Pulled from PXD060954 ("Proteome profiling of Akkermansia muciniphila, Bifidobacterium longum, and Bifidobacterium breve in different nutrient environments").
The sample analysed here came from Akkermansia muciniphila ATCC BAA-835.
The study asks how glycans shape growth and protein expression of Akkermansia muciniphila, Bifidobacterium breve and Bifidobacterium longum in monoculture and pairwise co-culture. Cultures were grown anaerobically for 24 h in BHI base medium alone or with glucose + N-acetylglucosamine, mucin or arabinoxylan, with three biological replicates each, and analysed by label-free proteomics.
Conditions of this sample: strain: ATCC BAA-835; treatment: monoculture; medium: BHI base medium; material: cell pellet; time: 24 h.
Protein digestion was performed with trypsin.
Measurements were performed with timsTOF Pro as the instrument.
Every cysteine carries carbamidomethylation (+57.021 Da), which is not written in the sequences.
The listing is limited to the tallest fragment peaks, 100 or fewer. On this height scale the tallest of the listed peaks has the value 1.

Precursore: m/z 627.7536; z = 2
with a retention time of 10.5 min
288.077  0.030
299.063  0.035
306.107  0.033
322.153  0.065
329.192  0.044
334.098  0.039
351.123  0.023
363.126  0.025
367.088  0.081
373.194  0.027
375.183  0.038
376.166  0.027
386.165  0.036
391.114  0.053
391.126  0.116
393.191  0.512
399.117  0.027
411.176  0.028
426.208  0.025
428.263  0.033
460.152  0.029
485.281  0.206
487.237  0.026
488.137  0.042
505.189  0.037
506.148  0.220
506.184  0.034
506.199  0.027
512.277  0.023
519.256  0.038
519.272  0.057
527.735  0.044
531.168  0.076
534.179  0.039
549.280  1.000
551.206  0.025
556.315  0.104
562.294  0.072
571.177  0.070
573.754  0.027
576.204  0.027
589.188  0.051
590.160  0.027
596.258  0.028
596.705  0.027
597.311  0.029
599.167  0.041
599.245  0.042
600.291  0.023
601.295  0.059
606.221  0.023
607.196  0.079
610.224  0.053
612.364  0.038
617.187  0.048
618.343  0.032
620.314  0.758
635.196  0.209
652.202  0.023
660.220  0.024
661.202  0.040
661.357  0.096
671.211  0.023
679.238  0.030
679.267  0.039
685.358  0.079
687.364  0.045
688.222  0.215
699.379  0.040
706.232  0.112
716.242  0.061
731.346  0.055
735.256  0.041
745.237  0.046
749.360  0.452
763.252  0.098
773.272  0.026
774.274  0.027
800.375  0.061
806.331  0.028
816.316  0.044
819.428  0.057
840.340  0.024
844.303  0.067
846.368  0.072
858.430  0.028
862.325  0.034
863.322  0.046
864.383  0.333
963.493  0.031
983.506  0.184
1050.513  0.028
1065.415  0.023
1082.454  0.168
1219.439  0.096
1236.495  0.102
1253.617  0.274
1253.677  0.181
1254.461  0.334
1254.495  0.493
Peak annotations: 322.153 y2 | 329.192 y3-CH4SO | 363.126 a3 | 375.183 y7^2+ | 376.166 y3-NH3 | 391.126 b3 | 393.191 y3 | 428.263 y4-CH4SO | 485.281 y5-CH4SO | 488.137 b4-H2O | 506.148 b4 | 534.179 W[Dioxidation]DEA internal | 549.280 y5 | 599.245 y10^2+ | 607.196 a5 | 617.187 b5-H2O | 620.314 y6 | 635.196 b5 | 685.358 y7-CH4SO | 688.222 b6-H2O | 706.232 b6 | 731.346 y7-H2O | 735.256 a7 | 745.237 b7-H2O | 749.360 y7 | 763.252 b7 | 844.303 b8-H2O | 846.368 y8-H2O | 862.325 b8 | 864.383 y8 | 1065.415 y9-NH3 | 1082.454 y9
Top candidate: GDW[Dioxidation]DEAGVAM[Oxidation]R (probable, 90%)
Modified residues: dioxidation on W3 and oxidation on M10; Molecular formula: C50H75N15O21S; Theoretical neutral mass: 1253.4983 Da; Explained intensity: 57%; Backbone bonds with an ion: 9 of 10; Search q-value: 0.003; Source protein: Galactokinase (Amuc_0969, B2UQR6); Location: 290-300; Organism: Akkermansia muciniphila